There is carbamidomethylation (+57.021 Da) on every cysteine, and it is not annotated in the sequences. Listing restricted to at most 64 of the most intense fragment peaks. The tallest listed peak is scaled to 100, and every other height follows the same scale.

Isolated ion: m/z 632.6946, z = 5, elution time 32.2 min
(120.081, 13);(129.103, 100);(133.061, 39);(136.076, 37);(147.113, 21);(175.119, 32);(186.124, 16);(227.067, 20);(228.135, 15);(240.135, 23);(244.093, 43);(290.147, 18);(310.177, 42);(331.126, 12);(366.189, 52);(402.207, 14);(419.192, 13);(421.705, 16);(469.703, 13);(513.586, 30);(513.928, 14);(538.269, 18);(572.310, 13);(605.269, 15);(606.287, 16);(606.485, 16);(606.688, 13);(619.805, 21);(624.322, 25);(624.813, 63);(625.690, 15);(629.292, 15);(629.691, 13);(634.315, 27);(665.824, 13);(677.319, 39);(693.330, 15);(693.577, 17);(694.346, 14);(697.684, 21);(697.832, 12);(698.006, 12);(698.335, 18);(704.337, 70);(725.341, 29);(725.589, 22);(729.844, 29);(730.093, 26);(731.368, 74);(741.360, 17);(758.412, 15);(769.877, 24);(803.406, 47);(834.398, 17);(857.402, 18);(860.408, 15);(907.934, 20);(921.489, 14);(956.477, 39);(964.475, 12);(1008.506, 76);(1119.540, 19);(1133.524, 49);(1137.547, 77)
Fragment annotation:
y1 +R 175.119
y2 +D 290.147
y3 +E 419.192
y5 +SK 634.315
y6 +P 731.368
y6++ 366.189
y7 +E 860.408
y9++ +SK 538.269
y10++ +Y 619.805
y11++ +D 677.319
y12++ +K 741.360
y13++ +G 769.877
y13+++ 513.586
y14++ +E 834.398
y15++ +F 907.934
y16++ +L 964.475
b2 +DQ 244.093
b8++ 469.703
y7-H2O++ 421.705
b2-NH3 227.067
precursor-NH3^5 629.292
immonium F 120.081
immonium Y 136.076
Shortlist:
#1 DQEEGKNHMYLFEGKDYSKEPSKEDR: confident
Calculated mass: 3158.4251 Da; Precursor mass error: +3.6 ppm; Explained intensity: 34%; Protein match: Chromodomain-helicase-DNA-binding protein 1-like (CHD1L, Q86WJ1); Neutral mass: 3158.437 Da

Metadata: Taxonomy: Homo sapiens. Proteins were digested with trypsin. The fragmentation method was HCD.